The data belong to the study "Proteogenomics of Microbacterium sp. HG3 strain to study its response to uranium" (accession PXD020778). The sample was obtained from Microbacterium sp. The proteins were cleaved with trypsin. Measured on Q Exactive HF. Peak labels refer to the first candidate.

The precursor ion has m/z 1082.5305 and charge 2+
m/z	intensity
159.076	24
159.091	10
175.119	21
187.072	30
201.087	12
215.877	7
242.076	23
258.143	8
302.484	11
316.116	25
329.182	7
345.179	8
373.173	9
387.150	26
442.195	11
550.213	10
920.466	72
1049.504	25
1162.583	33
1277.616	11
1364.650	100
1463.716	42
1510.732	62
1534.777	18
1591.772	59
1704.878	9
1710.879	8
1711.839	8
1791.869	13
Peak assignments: {"175.119": "y1", "920.466": "y7", "1049.504": "y8", "1162.583": "y9", "1277.616": "y10", "1364.650": "y11", "1463.716": "y12", "1591.772": "y14", "1704.878": "y15", "1791.869": "y16", "373.173": "b4", "242.076": "b3-H2O", "442.195": "b5-H2O", "345.179": "a4", "201.087": "EA internal", "258.143": "SGI internal", "329.182": "SLGA internal", "159.091": "imm(W)"}
ID: DSGISLGAVSDLEPYWEAVR (prob. 0.99)
Formula: C96H146N24O33
Theoretical neutral mass: 2163.0484 Da
Intensity explained: 67%
Cleavages seen: 10 of 19
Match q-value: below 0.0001
Measured neutral mass: 2163.046 Da
Residues whose order the peaks leave open: D1-I4, G7-A8, P14-V19